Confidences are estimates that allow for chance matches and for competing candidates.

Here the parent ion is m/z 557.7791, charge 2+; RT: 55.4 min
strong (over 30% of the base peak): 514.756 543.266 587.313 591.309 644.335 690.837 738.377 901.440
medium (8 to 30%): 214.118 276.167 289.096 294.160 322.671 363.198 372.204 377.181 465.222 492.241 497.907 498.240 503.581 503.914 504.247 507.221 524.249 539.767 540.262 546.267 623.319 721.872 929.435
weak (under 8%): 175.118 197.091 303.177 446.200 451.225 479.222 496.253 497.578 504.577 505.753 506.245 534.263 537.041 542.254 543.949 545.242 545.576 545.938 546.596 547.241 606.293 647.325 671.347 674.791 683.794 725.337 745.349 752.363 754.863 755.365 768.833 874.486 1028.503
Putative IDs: {"VNYFVESTR": "very high"}
Chemical formula: C50H75N13O16
Precursor mass error: -1.6 ppm
Intensity explained: 31%
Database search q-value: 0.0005
Peak annotations:
m/z 901.440: y7
m/z 738.377: y6
m/z 591.309: y5
m/z 492.241: y4
m/z 276.167: y2
m/z 377.181: b3
m/z 623.319: b5
m/z 363.198: y3
m/z 524.249: b4
m/z 214.118: b2
m/z 507.221: b4-NH3
m/z 752.363: b6
m/z 606.293: b5-NH3
m/z 451.225: y7^2+
m/z 496.253: a4
m/z 175.118: y1
m/z 506.245: b4-H2O
m/z 197.091: b2-NH3

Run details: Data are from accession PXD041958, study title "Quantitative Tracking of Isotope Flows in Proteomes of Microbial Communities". The study develops a proteomic stable isotope probing method that identifies and quantifies 15N incorporation into thousands of proteins from microbial community samples. It was validated with acid mine drainage biofilm standards of known 15N enrichment and then used to follow 15N flow from established into regrowing biofilms over time. These runs are repeat injections of one dynamic SIP sample at the first time point. Recorded for this sample: organism: acid mine drainage microbial community; material: biofilm; time: time point 0; setting: laboratory bioreactor, 40 °C, aerobic. Enzyme: trypsin. The spectra come from LTQ Orbitrap Velos, and fragmentation was by CID.